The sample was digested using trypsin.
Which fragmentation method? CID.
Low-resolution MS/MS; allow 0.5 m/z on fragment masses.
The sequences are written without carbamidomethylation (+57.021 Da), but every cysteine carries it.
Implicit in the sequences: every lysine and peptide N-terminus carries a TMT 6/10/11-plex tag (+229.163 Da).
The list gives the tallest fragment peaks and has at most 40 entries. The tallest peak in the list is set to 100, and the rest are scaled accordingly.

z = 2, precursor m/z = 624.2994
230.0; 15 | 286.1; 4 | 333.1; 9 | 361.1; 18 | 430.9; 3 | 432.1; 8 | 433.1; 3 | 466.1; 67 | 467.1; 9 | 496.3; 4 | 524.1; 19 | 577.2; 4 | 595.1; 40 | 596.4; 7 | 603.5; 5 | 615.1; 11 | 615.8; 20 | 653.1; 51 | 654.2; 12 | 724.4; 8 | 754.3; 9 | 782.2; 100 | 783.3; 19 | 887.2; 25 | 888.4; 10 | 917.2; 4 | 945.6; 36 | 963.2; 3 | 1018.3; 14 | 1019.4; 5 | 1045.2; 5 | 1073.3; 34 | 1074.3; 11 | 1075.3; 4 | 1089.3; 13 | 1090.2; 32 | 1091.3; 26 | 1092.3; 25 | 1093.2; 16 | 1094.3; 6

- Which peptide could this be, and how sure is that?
  #1 MYEEYQR, probability 99%

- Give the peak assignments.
  466.1 → y3 +YQR
595.1 → y4 +E
724.4 → y5 +E
887.2 → y6 +Y
361.1 → b1 +M
524.1 → b2 +Y
653.1 → b3 +E
782.2 → b4 +E
1073.3 → b6 +YQ
286.1 → y2-NH3
577.2 → y4-H2O
333.1 → a1
496.3 → a2
754.3 → a4
615.1 → parent-H2O^2
467.1 → y3 M+1
654.2 → b3 M+1
783.3 → b4 M+1
1074.3 → b6 M+1

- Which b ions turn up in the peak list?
  b1, b2, b3, b4 and b6.

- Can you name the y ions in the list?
  y3, y4, y5 and y6.

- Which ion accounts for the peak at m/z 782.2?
  The ion observed at m/z 782.2 is b4. It represents the first 4 residues (MYEE), charge 1+.

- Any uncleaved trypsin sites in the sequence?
  No site was missed.